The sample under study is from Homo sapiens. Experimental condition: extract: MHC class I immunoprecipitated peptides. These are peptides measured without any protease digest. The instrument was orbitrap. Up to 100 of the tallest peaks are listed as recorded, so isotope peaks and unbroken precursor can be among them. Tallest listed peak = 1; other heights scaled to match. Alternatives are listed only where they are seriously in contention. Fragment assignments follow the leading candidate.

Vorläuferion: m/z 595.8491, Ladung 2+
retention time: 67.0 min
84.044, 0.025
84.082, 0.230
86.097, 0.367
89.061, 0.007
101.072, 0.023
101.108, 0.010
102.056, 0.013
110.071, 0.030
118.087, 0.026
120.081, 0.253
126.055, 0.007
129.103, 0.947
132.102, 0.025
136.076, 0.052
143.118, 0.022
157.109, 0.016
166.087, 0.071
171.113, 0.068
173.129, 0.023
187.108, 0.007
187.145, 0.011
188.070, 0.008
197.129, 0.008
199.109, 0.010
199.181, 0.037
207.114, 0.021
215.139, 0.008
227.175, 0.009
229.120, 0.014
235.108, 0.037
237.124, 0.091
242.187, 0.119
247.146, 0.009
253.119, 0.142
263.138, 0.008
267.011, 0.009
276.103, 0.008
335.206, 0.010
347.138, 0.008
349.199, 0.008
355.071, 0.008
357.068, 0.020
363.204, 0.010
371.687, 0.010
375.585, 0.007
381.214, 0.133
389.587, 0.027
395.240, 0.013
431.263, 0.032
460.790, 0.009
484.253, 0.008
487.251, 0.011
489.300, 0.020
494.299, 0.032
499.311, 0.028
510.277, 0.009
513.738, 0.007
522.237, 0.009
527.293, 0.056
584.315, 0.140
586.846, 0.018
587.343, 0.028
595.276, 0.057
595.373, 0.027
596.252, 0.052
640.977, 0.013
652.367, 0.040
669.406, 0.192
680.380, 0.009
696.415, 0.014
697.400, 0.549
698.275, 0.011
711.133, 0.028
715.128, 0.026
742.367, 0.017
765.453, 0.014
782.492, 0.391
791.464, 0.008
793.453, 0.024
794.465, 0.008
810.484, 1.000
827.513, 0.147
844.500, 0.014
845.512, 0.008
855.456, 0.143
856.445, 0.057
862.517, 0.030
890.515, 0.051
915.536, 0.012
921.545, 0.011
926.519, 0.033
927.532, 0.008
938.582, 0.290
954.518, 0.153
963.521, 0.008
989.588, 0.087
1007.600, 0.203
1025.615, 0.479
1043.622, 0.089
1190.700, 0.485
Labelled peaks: 810.484 (b7); 697.400 (b6); 1025.615 (b9); 782.492 (a7); 86.097 (imm(L/I)); 938.582 (b8); 120.081 (imm(F)); 84.082 (imm(K-NH3)); 1007.600 (b9-H2O); 669.406 (a6); 253.119 (y2); 584.315 (b5); 381.214 (y3); 242.187 (int. LK); 166.087 (y1); 171.113 (int. GI); 527.293 (b4); 199.181 (int. IL-CO); 235.108 (y2-H2O); 494.299 (y4); 84.044 (imm(E-H2O)); 793.453 (y7); 101.072 (imm(Q)); 143.118 (int. GI-CO); 586.846 (precursor-H2O^2); 102.056 (imm(E)); 921.545 (b8-NH3); 101.108 (imm(K)); 363.204 (y3-H2O); 460.790 (b8-H2O^2); 680.380 (b6-NH3); 227.175 (int. IL)
Candidates, best first: {"RQLEGILKSF": "99%"}
PTMs: none
Elemental formula: C54H91N15O15
Precursor error: +1.5 ppm
Intensity explained: 60%
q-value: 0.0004